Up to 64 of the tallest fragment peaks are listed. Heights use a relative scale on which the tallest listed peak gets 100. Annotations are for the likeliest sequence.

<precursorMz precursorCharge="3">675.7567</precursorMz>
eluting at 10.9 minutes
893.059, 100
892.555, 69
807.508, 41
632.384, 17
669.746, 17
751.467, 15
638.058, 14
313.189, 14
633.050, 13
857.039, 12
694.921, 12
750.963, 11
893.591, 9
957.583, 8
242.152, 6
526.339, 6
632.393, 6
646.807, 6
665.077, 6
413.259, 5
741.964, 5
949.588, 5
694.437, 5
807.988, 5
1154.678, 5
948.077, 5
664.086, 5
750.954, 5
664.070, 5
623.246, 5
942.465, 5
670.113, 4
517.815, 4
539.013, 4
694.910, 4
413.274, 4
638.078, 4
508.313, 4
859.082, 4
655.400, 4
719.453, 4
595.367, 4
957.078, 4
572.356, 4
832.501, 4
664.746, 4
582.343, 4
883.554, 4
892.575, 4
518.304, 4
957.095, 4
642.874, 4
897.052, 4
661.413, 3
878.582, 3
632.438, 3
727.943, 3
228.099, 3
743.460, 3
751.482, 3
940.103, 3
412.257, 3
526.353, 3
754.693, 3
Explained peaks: y16++ 13C 893.059; y16++ 892.555; y14++ 807.508; precursor-H2O+++ 669.746; y13++ 13C 751.467; y17+++ 638.058; b3 313.189; y15++ 857.039; y13++ 750.963; b2 242.152; y13-H2O++ 741.964; y17-NH3++ 948.077; b5-NH3 508.313; b15++ 832.501; y16-H2O++ 883.554; b4 412.257
Best match: IQAVLLPKKTESQKVKSK
Confidence: 0.90
Chemical formula: C91H165N25O26
Theoretical neutral mass: 2024.2358 Da
Matched intensity: 58%
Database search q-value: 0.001
Species: Mus musculus
Observed mass: 2024.248 Da
Order not shown by the fragments: L6-V15, K16-K18

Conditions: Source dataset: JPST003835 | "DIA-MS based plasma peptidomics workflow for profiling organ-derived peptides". Organism(s): Mus musculus. The study builds a DIA-MS peptidomics workflow for mouse plasma, using organ-derived peptides to make empirical spectral libraries. Peptide extracts from plasma and eleven organs were acquired by DDA and DIA, used to build libraries, and then applied to plasma DIA data. Recorded for this sample: material: liver; extract: endogenous peptide extract. These are peptides measured without any protease digest. Note that the instrument was timsTOF HT.